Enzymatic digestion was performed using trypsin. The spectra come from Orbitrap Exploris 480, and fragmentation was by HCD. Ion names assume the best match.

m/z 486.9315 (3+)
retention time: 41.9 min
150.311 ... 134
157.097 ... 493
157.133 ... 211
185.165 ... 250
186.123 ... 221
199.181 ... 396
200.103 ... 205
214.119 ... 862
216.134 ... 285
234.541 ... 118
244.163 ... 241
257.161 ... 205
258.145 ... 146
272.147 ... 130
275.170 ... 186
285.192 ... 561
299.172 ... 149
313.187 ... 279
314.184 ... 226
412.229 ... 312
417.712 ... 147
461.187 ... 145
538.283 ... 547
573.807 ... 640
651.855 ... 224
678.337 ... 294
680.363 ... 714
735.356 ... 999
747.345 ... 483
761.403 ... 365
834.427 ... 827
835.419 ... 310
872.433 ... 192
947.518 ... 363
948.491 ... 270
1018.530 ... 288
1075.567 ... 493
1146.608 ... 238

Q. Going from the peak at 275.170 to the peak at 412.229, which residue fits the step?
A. The gap amounts to 137.059; the matching residue is histidine (H) at residue mass 137.059.

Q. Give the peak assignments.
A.
275.170,y2 +QK
412.229,y3 +H
678.337,y5 +HE
735.356,y6 +G
834.427,y7 +V
417.712,y7^2
947.518,y8 +L
1018.530,y9 +A
1075.567,y10 +G
538.283,y10^2
1146.608,y11 +A
573.807,y11^2
651.855,y13^2 +GV
680.363,y14^2 +G
157.097,b2 +VG
214.119,b3 +G
313.187,b4 +V
257.161,y2-H2O
258.145,y2-NH3
186.123,a3
285.192,a4
200.103,int AGA
299.172,int VAGA
461.187,int GHEH

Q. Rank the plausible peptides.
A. VGGVAGALVGHEHQK
Estimated probability: 99%
Other candidates: -

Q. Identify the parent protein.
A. Glycine zipper domain-containing protein (RvY_13337-1, A0A1D1VW31, Ramazzottius varieornatus), residues 216 to 230.

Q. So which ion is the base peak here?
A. Identity of m/z 735.356: y6 - the last 6 residues (GHEHQK), charge 1+.